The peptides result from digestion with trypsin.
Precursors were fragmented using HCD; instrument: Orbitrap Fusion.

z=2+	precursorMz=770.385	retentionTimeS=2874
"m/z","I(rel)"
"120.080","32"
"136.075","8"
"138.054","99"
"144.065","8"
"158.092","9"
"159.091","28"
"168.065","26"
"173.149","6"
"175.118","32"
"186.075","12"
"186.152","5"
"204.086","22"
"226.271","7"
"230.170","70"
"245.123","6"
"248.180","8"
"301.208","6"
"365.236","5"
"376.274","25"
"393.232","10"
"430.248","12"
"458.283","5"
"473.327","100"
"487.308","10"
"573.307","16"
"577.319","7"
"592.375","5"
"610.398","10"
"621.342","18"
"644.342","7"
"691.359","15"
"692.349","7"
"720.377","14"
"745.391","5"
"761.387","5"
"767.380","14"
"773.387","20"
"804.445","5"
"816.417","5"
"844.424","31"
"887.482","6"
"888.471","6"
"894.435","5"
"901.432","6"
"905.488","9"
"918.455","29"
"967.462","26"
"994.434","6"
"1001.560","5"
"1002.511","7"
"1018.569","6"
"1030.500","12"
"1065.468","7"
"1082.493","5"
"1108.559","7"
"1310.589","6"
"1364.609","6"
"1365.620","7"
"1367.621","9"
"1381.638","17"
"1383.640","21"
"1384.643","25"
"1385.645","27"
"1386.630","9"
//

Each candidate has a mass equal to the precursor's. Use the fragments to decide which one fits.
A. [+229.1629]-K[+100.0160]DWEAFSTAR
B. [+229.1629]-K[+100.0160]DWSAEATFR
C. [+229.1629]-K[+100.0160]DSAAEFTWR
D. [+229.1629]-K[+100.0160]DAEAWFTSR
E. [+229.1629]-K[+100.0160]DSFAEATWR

D, [+229.1629]-K[+100.0160]DAEAWFTSR. Matched b and y ions per candidate: 5 for A, 5 for B, 5 for C, 10 for D and 5 for E.

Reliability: 0.90
Peak annotations: 175.118 y1+ +R | 767.380 y6+ | 967.462 y8+ +AE | 1082.493 y9+ +D | 458.283 b1+ +[+229.1629]-K[+100.0160] | 573.307 b2+ +D | 644.342 b3+ +A | 773.387 b4+ +E | 844.424 b5+ +A | 1030.500 b6+ +W | 158.092 y1-NH3+ | 245.123 y2-NH3+ | 1065.468 y9-NH3+ | 745.391 a4+ | 1002.511 a6+ | 761.387 precursor-H2O++ | 120.080 immonium F | 159.091 immonium W | 230.170 intact tag